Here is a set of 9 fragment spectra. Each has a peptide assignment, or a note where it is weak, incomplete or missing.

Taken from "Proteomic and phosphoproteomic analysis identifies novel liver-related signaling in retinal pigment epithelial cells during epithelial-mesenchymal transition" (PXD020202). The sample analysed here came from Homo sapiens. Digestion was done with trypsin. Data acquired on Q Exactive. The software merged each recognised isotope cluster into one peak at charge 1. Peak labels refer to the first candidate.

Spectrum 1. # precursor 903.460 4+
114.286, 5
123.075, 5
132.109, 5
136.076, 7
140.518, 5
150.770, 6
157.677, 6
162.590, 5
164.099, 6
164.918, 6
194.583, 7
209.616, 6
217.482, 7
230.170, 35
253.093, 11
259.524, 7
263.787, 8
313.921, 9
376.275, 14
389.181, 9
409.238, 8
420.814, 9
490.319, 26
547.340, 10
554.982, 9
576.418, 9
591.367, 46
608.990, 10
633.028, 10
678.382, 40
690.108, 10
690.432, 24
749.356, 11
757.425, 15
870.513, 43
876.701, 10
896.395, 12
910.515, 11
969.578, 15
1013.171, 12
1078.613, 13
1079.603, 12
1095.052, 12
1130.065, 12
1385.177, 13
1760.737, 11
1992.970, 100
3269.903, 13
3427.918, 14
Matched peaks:
- y1 +K[+229.1629], 376.275
- y3 +TN, 591.367
- y4 +V, 690.432
- y6 +GY, 910.515
- y8 +PA, 1078.613
- b2 +[+229.1629]-FI, 490.319
- b3 +G, 547.340
- b4 +M, 678.382
- b15, 1992.970
- b17(2+) +PV, 1095.052
- b5-H2O, 757.425
- int(HD), 253.093
- int(PAGY), 389.181
- immonium Y, 136.076
- whole tag, 230.170
ID: [+229.1629]-FIGMPESLLYC[+57.0215]SLHDPVSPC[+57.0215]PAGYVTNK[+229.1629]
Confidence: 90%
Modified residues: a TMT 6/10/11-plex tag on the N-terminus, carbamidomethylation on C11, carbamidomethylation on C20 and a TMT 6/10/11-plex tag on K28
Order not shown by the fragments: F1-I2, P5-D15, P16-V17, S18-C20, P21-A22, G23-Y24, T26-N27

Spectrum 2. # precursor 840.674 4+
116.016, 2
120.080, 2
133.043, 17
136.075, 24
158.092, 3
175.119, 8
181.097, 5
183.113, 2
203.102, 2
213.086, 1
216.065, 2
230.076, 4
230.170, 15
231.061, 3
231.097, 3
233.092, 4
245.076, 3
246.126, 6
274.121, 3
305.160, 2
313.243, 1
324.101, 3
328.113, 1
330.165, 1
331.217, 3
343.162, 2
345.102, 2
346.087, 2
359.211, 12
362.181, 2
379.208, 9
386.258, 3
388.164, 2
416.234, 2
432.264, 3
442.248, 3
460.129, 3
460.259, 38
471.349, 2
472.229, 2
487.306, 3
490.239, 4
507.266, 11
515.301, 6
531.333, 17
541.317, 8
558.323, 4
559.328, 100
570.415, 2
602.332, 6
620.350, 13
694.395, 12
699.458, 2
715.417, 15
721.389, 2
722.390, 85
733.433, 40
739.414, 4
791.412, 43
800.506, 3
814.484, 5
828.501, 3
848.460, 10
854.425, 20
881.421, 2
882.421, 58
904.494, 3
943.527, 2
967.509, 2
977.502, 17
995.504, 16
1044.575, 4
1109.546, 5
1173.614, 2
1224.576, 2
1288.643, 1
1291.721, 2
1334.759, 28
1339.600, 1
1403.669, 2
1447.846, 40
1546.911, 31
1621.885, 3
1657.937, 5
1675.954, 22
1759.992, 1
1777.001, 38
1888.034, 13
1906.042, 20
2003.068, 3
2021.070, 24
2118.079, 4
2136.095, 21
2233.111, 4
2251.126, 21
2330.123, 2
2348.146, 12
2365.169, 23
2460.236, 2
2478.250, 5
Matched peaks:
- y1 +R, 175.119
- y3 +GF, 379.208
- y4 +Q, 507.266
- y5 +I, 620.350
- y6 +I, 733.433
- y7 +D, 848.460
- y8 +E, 977.502
- y9 +K[+229.1629], 1334.759
- y10 +L, 1447.846
- y11 +V, 1546.911
- y12 +E, 1675.954
- y13 +T, 1777.001
- y14 +E, 1906.042
- y15 +D, 2021.070
- y16 +D, 2136.095
- y17 +D, 2251.126
- y18 +N, 2365.169
- y19 +L, 2478.250
- b1 +[+229.1629]-E, 359.211
- b2 +T, 460.259
- b3 +V, 559.328
- b4 +Y, 722.390
- b5 +C[+57.0215], 882.421
- b6 +L, 995.504
- b7 +N, 1109.546
- b8 +D, 1224.576
- b9 +D, 1339.600
- y1-NH3, 158.092
- y2-NH3, 305.160
- y3-NH3, 362.181
- y4-NH3, 490.239
- y10-H2O(2+), 715.417
- y12-H2O, 1657.937
- y14-H2O, 1888.034
- y15-H2O, 2003.068
- y16-H2O, 2118.079
- y17-H2O, 2233.111
- y18-NH3, 2348.146
- y19-H2O, 2460.236
- b2-H2O, 442.248
- b3-H2O, 541.317
- a1, 331.217
- a2, 432.264
- a3, 531.333
- a4, 694.395
- a5, 854.425
- a6, 967.509
- int(ET-CO), 203.102
- int(ET-H2O), 213.086
- int(ND), 230.076
- int(DD), 231.061
- int(ET), 231.097
- int(DE), 245.076
- int(C[+57.0215]L-CO), 246.126
- int(C[+57.0215]L), 274.121
- int(YC[+57.0215]), 324.101
- int(TEV), 330.165
- int(LND), 343.162
- int(NDD), 345.102
- int(DDD), 346.087
- int(C[+57.0215]LN), 388.164
- int(NDDD), 460.129
- int(LK[+229.1629]), 471.349
- int(K[+229.1629]E), 487.306
- int(VLK[+229.1629]), 570.415
- int(K[+229.1629]ED), 602.332
- int(EVLK[+229.1629]), 699.458
- immonium F, 120.080
- immonium C(cam), 133.043
- immonium Y, 136.075
- whole tag, 230.170
ID: [+229.1629]-ETVYC[+57.0215]LNDDDETEVLK[+229.1629]EDIIQGFR
Confidence: 99%
Modified residues: a TMT 6/10/11-plex tag on the N-terminus, carbamidomethylation on C5 and a TMT 6/10/11-plex tag on K16
Order not shown by the fragments: G22-F23

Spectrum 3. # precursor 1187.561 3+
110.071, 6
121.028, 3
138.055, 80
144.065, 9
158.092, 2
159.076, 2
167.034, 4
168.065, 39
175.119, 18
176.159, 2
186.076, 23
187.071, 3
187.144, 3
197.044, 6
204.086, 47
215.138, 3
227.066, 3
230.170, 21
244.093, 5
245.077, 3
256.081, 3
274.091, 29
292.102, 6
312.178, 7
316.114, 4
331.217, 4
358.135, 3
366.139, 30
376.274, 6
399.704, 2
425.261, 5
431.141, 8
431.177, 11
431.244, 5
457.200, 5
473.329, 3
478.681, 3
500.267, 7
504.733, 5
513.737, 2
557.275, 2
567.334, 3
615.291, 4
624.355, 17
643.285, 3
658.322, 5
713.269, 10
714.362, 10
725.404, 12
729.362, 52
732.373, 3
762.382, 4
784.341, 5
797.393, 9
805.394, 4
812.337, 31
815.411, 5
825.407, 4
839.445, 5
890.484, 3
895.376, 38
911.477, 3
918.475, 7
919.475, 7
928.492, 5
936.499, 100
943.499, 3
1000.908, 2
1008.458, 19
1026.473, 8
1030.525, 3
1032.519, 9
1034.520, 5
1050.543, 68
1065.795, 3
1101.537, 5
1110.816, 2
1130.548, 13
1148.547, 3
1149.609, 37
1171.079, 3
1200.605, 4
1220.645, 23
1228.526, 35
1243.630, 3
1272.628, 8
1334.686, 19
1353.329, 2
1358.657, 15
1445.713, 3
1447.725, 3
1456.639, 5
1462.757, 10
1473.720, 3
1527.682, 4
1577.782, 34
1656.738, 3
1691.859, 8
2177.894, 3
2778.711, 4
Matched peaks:
- y1 +R, 175.119
- y2 +H, 312.178
- y3 +L, 425.261
- y5 +AA, 567.334
- y6 +G, 624.355
- y7 +T, 725.404
- y8 +N, 839.445
- y9 +P, 936.499
- y10 +N, 1050.543
- y11 +V, 1149.609
- y12 +A, 1220.645
- y13 +N, 1334.686
- y14 +Q, 1462.757
- y15 +D, 1577.782
- b2 +[+229.1629]-SN, 431.244
- b4 +S[+79.9663]D, 713.269
- b5 +V, 812.337
- b7 +TI, 1026.473
- b9 +SD, 1228.526
- b11 +ID, 1456.639
- b12 +A, 1527.682
- y1-NH3, 158.092
- y9-NH3, 919.475
- y14-NH3, 1445.713
- y21-H2O(2+), 1101.537
- b3-H3PO4, 500.267
- b4-H3PO4, 615.291
- b5-H3PO4, 714.362
- b6-H3PO4, 815.411
- b6-H2O, 895.376
- b7-H3PO4, 928.492
- b7-H2O, 1008.458
- b9-H3PO4, 1130.548
- b10-H3PO4, 1243.630
- b11-H3PO4, 1358.657
- a5, 784.341
- int(TG), 159.076
- int(DA), 187.071
- int(TI-CO), 187.144
- int(TI), 215.138
- int(ED-H2O), 227.066
- int(DQ), 244.093
- int(ED), 245.077
- int(DAE), 316.114
- int(DQN), 358.135
- int(DAED), 431.141
- int(SDID), 431.177
- immonium H, 110.071
- whole tag, 230.170
ID: [+229.1629]-SNS[+79.9663]DVTISDIDAEDVLDQNAVNPNTGAALHR
Confidence: 95%
Modified residues: a TMT 6/10/11-plex tag on the N-terminus and phosphorylation on S3
Order not shown by the fragments: S1-N2, S3-D4, T6-I7, S8-D9, I10-D11, E13-L16

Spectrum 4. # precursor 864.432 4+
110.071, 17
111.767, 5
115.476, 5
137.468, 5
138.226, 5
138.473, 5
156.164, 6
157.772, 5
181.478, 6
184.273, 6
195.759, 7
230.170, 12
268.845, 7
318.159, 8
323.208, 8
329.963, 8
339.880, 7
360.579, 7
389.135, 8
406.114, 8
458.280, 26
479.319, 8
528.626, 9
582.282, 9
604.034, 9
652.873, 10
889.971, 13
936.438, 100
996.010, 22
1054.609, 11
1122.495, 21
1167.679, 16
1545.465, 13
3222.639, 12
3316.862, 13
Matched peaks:
- y8, 936.438
- y10 +AD, 1122.495
- b2 +[+229.1629]-ID, 458.280
- b9, 1167.679
- b10(2+) +H, 652.873
- immonium H, 110.071
- whole tag, 230.170
ID: [+229.1629]-IDPLTLDGLHMLNDPDMVLADPATEDTFR
Confidence: 60%
Other contenders: another sequence or form 40%

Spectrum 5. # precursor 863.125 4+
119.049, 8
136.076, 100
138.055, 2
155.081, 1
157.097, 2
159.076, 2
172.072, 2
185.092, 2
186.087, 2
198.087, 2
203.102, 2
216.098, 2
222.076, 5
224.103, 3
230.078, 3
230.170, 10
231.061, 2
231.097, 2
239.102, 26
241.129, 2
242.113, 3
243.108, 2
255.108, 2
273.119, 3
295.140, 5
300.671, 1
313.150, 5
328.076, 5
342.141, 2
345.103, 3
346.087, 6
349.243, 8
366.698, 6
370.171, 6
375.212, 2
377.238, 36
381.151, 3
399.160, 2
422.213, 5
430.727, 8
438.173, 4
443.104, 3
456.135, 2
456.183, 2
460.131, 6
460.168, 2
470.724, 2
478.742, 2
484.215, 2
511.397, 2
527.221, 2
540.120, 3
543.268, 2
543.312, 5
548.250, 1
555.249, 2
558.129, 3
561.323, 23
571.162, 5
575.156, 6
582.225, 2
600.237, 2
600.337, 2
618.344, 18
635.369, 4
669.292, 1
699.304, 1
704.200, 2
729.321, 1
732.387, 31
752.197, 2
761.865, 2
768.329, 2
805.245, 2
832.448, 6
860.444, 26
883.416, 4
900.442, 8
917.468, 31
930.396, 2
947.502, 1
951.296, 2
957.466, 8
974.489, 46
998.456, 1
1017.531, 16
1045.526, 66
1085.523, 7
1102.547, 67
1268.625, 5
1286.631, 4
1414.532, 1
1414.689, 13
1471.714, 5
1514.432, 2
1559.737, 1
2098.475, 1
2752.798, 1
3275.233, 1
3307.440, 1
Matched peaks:
- y2 +YG, 239.102
- b1 +[+229.1629]-F, 377.238
- b3 +PS, 561.323
- b4 +G, 618.344
- b5 +N, 732.387
- b6 +Q, 860.444
- b7 +G, 917.468
- b8 +G, 974.489
- b9 +A, 1045.526
- b10 +G, 1102.547
- b12 +PS, 1286.631
- b13 +Q, 1414.689
- b14 +G, 1471.714
- b3-H2O, 543.312
- b4-H2O, 600.337
- b7-NH3, 900.442
- b8-NH3, 957.466
- b10-NH3, 1085.523
- b12-H2O, 1268.625
- a1, 349.243
- a6, 832.448
- a9, 1017.531
- int(GP), 155.081
- int(PS-CO), 157.097
- int(GT), 159.076
- int(GN), 172.072
- int(PS), 185.092
- int(QG), 186.087
- int(SQ-H2O), 198.087
- int(TE-CO), 203.102
- int(SQ), 216.098
- int(PSG-H2O), 224.103
- int(DN), 230.078
- int(DD), 231.061
- int(TE), 231.097
- int(PSG), 242.113
- int(NQ), 243.108
- int(SQG-H2O), 255.108
- int(SQG), 273.119
- int(PSQ-H2O), 295.140
- int(PSQ), 313.150
- int(DND), 345.103
- int(DDD), 346.087
- int(GPSQ), 370.171
- int(DNDD), 460.131
- int(TEDN), 460.168
- int(PSGNQ), 484.215
- immonium Y, 136.076
- whole tag, 230.170
ID: [+229.1629]-FPSGNQGGAGPSQGSGGGTGGSVYTEDNDDDLYG
Confidence: 90%
Modified residues: a TMT 6/10/11-plex tag on the N-terminus
Order not shown by the fragments: P2-S3, P11-S12, S15-L32, Y33-G34

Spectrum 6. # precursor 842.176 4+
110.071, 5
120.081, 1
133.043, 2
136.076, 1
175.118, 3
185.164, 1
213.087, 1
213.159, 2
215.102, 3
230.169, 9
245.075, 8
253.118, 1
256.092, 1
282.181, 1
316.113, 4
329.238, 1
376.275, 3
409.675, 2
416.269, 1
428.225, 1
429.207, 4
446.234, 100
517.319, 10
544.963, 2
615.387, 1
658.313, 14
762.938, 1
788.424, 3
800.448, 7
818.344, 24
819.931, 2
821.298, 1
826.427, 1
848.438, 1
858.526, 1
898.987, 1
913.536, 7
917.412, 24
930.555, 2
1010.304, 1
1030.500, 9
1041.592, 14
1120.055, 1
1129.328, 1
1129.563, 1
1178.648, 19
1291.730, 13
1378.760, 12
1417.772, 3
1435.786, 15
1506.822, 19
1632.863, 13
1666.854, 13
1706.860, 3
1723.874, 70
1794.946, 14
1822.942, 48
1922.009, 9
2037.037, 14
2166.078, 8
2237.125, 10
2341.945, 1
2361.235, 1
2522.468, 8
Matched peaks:
- y1 +R, 175.118
- y4 +PSS, 446.234
- y6 +PD, 658.313
- y7 +C[+57.0215], 818.344
- y7(2+), 409.675
- y8 +V, 917.412
- y9 +L, 1030.500
- y10 +V, 1129.563
- b1 +[+229.1629]-V, 329.238
- b2 +S, 416.269
- b3 +T, 517.319
- b5 +PW, 800.448
- b6 +L, 913.536
- b7 +Q, 1041.592
- b8 +H, 1178.648
- b9 +L, 1291.730
- b10 +S, 1378.760
- b11 +G, 1435.786
- b12 +A, 1506.822
- b13 +C[+57.0215], 1666.854
- b14 +G, 1723.874
- b15 +V, 1822.942
- b16 +V, 1922.009
- b17 +D, 2037.037
- b18 +E, 2166.078
- b19 +A, 2237.125
- y4-H2O, 428.225
- y4-NH3, 429.207
- b11-H2O, 1417.772
- b14-NH3, 1706.860
- a15, 1794.946
- int(VL-CO), 185.164
- int(PD), 213.087
- int(VL), 213.159
- int(VD), 215.102
- int(DE), 245.075
- int(DEA), 316.113
- immonium H, 110.071
- immonium C(cam), 133.043
- whole tag, 230.169
ID: [+229.1629]-VSTPWLQHLSGAC[+57.0215]GVVDEAVLVC[+57.0215]PDPSSR
Confidence: 99%
Modified residues: a TMT 6/10/11-plex tag on the N-terminus, carbamidomethylation on C13 and carbamidomethylation on C23
Order not shown by the fragments: P4-W5, P24-D25, P26-S28

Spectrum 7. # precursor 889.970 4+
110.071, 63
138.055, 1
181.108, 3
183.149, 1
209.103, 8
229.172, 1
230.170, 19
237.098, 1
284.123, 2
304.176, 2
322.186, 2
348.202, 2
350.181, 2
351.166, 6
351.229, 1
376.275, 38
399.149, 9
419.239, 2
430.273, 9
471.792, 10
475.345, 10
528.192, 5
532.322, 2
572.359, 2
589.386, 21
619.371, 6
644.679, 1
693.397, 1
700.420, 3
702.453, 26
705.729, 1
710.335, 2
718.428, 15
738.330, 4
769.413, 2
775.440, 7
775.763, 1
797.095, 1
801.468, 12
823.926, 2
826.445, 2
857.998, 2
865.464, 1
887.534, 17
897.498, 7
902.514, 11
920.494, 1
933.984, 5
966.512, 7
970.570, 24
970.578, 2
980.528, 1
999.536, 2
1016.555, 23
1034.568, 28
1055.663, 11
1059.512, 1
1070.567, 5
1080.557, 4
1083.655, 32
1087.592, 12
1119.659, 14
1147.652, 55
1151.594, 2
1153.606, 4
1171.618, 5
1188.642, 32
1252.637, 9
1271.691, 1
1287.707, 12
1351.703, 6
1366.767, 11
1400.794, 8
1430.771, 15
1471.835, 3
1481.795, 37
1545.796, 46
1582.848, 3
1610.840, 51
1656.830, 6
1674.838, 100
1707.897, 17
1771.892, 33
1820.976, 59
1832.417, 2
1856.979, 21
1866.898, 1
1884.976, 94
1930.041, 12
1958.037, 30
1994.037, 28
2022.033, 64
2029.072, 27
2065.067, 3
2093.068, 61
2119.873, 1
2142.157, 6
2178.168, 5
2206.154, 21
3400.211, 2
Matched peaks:
- y1 +K[+229.1629], 376.275
- y2 +V, 475.345
- y3 +N, 589.386
- y4 +E, 718.428
- y5 +M[+15.9949], 865.464
- y6 +T, 966.512
- y7 +N, 1080.557
- y8 +A, 1151.594
- y9 +T, 1252.637
- y10 +V, 1351.703
- b2 +[+229.1629]-K[+229.1629]D, 702.453
- b4 +GQ, 887.534
- b5 +M[+15.9949], 1034.568
- b6 +L, 1147.652
- b9 +PGE, 1430.771
- b10 +D, 1545.796
- b11 +E, 1674.838
- b12 +P, 1771.892
- b13 +L, 1884.976
- b14 +H, 2022.033
- b15 +A, 2093.068
- b16 +L, 2206.154
- b19(3+) +VTA, 826.445
- y3-NH3, 572.359
- y4-H2O, 700.420
- y5-CH4SO, 801.468
- y6-CH4SO, 902.514
- y8-CH4SO, 1087.592
- y9-CH4SO, 1188.642
- y10-CH4SO, 1287.707
- y11-CH4SO, 1400.794
- y12-CH4SO, 1471.835
- y16-H2O, 1994.037
- b5-CH4SO, 970.570
- b5-H2O, 1016.555
- b6-CH4SO, 1083.655
- b9-CH4SO, 1366.767
- b10-CH4SO, 1481.795
- b11-CH4SO, 1610.840
- b11-H2O, 1656.830
- b12-CH4SO, 1707.897
- b13-CH4SO, 1820.976
- b13-H2O(2+), 933.984
- b14-CH4SO, 1958.037
- b15-CH4SO, 2029.072
- b16-CH4SO, 2142.157
- a6, 1119.659
- a13, 1856.979
- a15, 2065.067
- a16, 2178.168
- int(HA-CO), 181.108
- int(HA), 209.103
- int(PGE), 284.123
- int(LHA), 322.186
- int(PLH), 348.202
- int(PGED), 399.149
- int(PLHA), 419.239
- int(PGEDE), 528.192
- int(PLHAL), 532.322
- immonium H, 110.071
- whole tag, 230.170
ID: [+229.1629]-K[+229.1629]DGQM[+15.9949]LPGEDEPLHALVTANTM[+15.9949]ENVK[+229.1629]
Confidence: 99%
Modified residues: a TMT 6/10/11-plex tag on the N-terminus, a TMT 6/10/11-plex tag on K1, oxidation on M5, oxidation on M22 and a TMT 6/10/11-plex tag on K26
Order not shown by the fragments: K1-D2, G3-Q4, P7-E9

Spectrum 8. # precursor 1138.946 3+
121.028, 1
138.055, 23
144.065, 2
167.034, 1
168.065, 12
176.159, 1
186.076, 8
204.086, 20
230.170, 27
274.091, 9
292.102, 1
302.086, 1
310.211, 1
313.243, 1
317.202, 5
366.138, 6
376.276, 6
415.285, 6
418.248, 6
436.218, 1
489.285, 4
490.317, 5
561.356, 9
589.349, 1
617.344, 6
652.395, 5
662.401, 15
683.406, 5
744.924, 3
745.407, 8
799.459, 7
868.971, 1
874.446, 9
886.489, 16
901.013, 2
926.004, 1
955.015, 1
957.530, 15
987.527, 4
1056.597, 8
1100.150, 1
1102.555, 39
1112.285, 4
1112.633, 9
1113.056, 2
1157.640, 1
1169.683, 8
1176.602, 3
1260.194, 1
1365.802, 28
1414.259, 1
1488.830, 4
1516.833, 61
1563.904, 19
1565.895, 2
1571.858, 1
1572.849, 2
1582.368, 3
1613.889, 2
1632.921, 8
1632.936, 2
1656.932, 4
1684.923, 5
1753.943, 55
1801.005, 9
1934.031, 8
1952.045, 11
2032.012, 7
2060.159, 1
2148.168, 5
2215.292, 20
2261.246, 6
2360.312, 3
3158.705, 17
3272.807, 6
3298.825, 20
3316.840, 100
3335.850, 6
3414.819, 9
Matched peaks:
- y1 +K[+229.1629], 376.276
- y2 +N, 490.317
- y3 +A, 561.356
- y4 +T, 662.401
- y5 +H, 799.459
- y6 +S, 886.489
- y7 +A, 957.530
- y8 +V, 1056.597
- y9 +I, 1169.683
- y11 +PV, 1365.802
- y11(2+), 683.406
- y13 +PT, 1563.904
- b1 +[+229.1629]-S, 317.202
- b2 +T, 418.248
- b3 +A, 489.285
- b4 +Q, 617.344
- b5 +Q, 745.407
- b6 +E, 874.446
- b7 +L, 987.527
- b8 +D, 1102.555
- b10 +GK[+229.1629], 1516.833
- b11 +P, 1613.889
- b12 +A, 1684.923
- y14-H3PO4, 1632.921
- y16-H3PO4, 1801.005
- y16-H3PO4(2+), 901.013
- y18-H3PO4, 2215.292
- b13-H3PO4, 1753.943
- b14-H3PO4(2+), 926.004
- b15-H3PO4, 1952.045
- b15-H2O, 2032.012
- b17-H3PO4, 2148.168
- b18-H3PO4, 2261.246
- b19-H3PO4, 2360.312
- b24-H3PO4(2+), 1414.259
- a4, 589.349
- a10, 1488.830
- a12, 1656.932
- precursor, 3414.819
- int(PVI), 310.211
- int(GK[+229.1629]), 415.285
- whole tag, 230.170
ID: [+229.1629]-STAQQELDGK[+229.1629]PAS[+79.9663]PTPVIVASHTANK[+229.1629]
Confidence: 99%
Modified residues: a TMT 6/10/11-plex tag on the N-terminus, a TMT 6/10/11-plex tag on K10, phosphorylation on S13 and a TMT 6/10/11-plex tag on K26
Order not shown by the fragments: G9-K10, P14-T15, P16-V17

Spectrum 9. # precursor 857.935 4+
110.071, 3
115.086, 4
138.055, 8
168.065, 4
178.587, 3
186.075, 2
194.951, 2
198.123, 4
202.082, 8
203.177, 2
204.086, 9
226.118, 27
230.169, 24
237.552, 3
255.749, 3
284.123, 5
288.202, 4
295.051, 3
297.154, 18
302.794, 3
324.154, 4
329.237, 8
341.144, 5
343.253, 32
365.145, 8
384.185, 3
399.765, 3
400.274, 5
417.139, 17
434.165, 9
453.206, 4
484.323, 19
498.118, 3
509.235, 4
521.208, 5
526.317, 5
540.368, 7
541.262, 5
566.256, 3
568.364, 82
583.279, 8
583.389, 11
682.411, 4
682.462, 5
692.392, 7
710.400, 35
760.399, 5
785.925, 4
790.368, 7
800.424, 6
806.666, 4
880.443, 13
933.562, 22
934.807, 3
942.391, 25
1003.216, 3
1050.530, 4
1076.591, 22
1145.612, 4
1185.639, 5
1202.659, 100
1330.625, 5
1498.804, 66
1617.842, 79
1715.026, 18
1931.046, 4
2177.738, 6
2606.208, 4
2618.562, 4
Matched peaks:
- y2 +LR, 288.202
- y4 +PV, 484.323
- y5 +V, 583.389
- y6 +V, 682.462
- y8 +NH, 933.562
- y11 +PGD, 1202.659
- y14 +PQA, 1498.804
- b1 +[+229.1629]-V, 329.237
- b2 +A, 400.274
- y11-NH3, 1185.639
- b4-H3PO4, 526.317
- b6-H3PO4, 710.400
- b6-H2O, 790.368
- b10-H3PO4, 1050.530
- b12-H2O, 1330.625
- int(APG), 226.118
- int(PGE), 284.123
- int(QAP), 297.154
- int(PGEG), 341.144
- int(PQSA), 384.185
- int(PGDNH), 521.208
- int(PGEGIS), 541.262
- int(PQAPGD), 566.256
- int(PQSAQA), 583.279
- immonium H, 110.071
- whole tag, 230.169
ID: [+229.1629]-VAS[+79.9663]GPSPGEGISPQSAQAPQAPGDNHVVPVLR
Confidence: 60%
Other contenders: [+229.1629]-VASGPS[+79.9663]PGEGISPQSAQAPQAPGDNHVVPVLR 25%